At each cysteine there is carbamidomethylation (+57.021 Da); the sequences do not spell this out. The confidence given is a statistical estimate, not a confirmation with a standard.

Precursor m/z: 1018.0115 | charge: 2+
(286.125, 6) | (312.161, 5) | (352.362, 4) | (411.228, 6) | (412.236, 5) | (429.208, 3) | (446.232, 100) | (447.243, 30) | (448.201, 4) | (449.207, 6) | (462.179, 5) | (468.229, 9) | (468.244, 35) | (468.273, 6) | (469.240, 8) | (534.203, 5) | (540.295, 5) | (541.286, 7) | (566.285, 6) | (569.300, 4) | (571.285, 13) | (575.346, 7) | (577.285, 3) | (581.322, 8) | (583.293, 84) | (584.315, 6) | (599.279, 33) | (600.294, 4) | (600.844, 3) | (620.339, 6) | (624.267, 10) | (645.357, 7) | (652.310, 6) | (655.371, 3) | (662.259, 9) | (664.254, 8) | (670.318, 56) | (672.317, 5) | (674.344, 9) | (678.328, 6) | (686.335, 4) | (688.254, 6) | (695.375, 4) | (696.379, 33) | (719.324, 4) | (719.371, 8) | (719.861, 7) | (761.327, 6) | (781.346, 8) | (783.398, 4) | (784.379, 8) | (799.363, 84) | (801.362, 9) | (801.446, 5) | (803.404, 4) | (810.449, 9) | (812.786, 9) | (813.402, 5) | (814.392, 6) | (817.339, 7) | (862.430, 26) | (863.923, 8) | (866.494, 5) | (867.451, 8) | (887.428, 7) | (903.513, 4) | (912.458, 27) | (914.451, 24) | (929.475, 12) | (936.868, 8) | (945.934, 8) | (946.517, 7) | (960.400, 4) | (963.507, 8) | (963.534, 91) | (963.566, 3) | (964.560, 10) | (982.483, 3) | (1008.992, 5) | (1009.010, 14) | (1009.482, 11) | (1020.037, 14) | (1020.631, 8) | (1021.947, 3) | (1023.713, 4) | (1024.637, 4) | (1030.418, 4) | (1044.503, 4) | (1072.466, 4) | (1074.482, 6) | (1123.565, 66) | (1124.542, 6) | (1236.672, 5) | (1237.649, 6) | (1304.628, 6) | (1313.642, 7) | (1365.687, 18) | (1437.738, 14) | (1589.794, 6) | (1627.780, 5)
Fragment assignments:
y(4)	446.232
y(5)	583.293
y(6)	696.379
y(8)	866.494
y(9)	963.534
y(10)	1123.565
y(11)	1236.672
y(12)	1365.687
y(14)^2	784.379
y(16)^2	862.430
b(3)	312.161
b(4)	411.228
b(5)	468.244
b(6)	599.279
b(7)	670.318
b(8)	799.363
b(9)	912.458
b(10)	1072.466
b(15)	1589.794
b(17)^2	887.428
y(4)-NH3	429.208
y(9)-NH3	946.517
y(12)-H2O^2	674.344
b(7)-H2O	652.310
b(8)-H2O	781.346
a(6)	571.285
p-H2O^2	1009.010
p-NH3^2	1009.482
Proposed sequence: [Delta:H(2)C(2)]-LGDVGMAELCPGLLHPSSR [90%]
Modifications: an acetaldehyde adduct on the N-terminus
Mass error: +2.8 ppm
Explained intensity: 61%
From protein: Ribonuclease inhibitor (RNH1, P13489)
Taxon: Homo sapiens
Precursor neutral mass: 2034.008 Da
Stretches of unproven order: L1-D3, G12-L13, P16-S17, S18-R19

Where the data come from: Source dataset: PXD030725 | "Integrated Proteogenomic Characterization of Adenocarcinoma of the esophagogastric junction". Organism of origin: Homo sapiens. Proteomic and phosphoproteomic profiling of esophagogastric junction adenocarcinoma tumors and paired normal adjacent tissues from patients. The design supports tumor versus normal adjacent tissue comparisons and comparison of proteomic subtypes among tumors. The sample: material: esophagogastric junction tissue. Digestion protease: trypsin. Spectra from autoflex.